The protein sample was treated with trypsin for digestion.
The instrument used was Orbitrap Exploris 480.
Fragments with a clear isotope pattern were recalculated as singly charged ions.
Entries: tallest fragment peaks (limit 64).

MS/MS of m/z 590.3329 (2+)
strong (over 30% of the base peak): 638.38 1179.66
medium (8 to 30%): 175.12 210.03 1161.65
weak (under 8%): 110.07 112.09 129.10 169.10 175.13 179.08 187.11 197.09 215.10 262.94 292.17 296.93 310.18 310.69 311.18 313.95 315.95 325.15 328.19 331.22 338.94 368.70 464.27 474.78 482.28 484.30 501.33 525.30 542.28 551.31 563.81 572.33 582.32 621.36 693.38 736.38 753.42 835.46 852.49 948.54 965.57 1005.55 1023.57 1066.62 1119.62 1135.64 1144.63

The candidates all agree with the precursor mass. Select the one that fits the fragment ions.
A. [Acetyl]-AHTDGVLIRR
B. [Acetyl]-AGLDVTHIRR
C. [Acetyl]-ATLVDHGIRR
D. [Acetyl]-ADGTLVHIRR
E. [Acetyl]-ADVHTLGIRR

(C)

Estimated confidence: 85%
Annotated peaks:
110.07 → immonium H
112.09 → immonium R-NH3
175.12 → y1
187.11 → a2
197.09 → b2-H2O
215.10 → b2
310.18 → b3-H2O
311.18 → y5-NH3++
328.19 → b3
331.22 → y2
368.70 → y6-NH3++
464.27 → internal-HGIR
474.78 → y8-NH3++
484.30 → y4-NH3
501.33 → y4
525.30 → y9-NH3++
542.28 → b5
621.36 → y5-NH3
638.38 → y5
736.38 → y6-NH3
753.42 → y6
835.46 → y7-NH3
852.49 → y7
948.54 → y8-NH3
965.57 → y8
1005.55 → b9
1066.62 → y9
1179.66 → parent